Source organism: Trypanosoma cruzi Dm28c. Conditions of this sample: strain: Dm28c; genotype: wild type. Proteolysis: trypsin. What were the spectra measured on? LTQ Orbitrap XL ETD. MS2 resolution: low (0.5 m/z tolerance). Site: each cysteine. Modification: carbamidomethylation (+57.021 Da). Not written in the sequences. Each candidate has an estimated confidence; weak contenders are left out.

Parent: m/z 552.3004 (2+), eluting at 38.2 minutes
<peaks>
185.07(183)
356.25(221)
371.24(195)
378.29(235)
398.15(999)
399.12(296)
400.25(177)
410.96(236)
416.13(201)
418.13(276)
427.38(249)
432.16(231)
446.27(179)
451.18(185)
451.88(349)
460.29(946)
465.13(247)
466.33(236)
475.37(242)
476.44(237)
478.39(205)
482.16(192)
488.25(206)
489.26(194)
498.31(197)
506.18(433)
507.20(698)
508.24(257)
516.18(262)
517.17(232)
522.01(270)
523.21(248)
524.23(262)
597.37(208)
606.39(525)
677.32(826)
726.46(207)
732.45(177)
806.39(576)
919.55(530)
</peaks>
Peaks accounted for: 185.07 is b2, 378.29 is y4, 427.38 is b4, 460.29 is y9++, 498.31 is b5, 507.20 is y5, 508.24 is y5 M+1, 597.37 is b6, 606.39 is y6, 677.32 is y7, 726.46 is b7, 806.39 is y8, 919.55 is y9
Candidate peptides: {"ALLEAVESGSK": "99%"}
Modified residues: none | Formula: C47H82N12O18 | Precursor error: -0.7 ppm | Intensity explained: 44% | Cleavages seen: 6 of 10 | Protein match: Proteasome alpha 7 subunit (TCDM_00598, V5BW71) | Protein positions: 258-268 | Species: Trypanosoma cruzi | Precursor neutral mass: 1102.586 Da | Order taken from the database: A1-L2, S8-K11